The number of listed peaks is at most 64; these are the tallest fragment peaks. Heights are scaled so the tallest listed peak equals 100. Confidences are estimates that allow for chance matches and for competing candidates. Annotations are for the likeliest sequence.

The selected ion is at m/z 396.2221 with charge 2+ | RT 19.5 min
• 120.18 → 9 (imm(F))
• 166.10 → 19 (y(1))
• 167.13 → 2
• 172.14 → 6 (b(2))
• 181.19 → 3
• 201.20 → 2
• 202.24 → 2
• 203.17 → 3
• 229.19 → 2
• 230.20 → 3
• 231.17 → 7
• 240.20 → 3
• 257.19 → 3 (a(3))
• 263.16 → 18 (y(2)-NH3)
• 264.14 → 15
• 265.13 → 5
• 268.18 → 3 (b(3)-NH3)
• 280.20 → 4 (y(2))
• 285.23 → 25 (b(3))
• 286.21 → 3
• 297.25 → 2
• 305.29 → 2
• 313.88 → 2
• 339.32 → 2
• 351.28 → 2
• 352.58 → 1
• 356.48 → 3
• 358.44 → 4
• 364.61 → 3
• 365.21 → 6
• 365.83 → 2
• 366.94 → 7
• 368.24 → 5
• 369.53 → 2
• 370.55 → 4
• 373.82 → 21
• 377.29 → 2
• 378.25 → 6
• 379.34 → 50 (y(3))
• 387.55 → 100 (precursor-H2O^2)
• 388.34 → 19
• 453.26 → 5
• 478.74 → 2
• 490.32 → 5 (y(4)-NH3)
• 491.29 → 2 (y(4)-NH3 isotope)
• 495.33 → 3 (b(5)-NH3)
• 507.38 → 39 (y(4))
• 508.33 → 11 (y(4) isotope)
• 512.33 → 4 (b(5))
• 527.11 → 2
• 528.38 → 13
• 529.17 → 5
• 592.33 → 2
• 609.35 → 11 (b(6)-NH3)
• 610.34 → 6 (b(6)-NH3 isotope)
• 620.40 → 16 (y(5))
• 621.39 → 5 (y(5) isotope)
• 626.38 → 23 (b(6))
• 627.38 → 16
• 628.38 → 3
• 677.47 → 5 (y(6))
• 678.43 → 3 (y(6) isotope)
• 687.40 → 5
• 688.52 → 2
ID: NGIKVNF (99%)
Mods: none
Monoisotopic mass: 790.4337 Da
Precursor error: -5.2 ppm
Matched intensity: 65%
Protein match: Green fluorescent protein (GFP, P42212)
Protein positions: 159-165
Specificity: one end was not made by the enzyme
Order taken from the database: none

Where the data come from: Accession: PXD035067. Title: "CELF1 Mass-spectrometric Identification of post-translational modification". The sample analysed here came from Homo sapiens. Experimental condition: strain: MCF-10A; material: cells, GFP-CELF1 immunoprecipitate gel band; genotype: overexpression of GFP-tagged wild-type CELF1; extract: chymotrypsin digest. The sample was digested using chymotrypsin. Recorded with CID fragmentation (instrument: Orbitrap Fusion Lumos). Fragment m/z values are accurate only to about 0.5.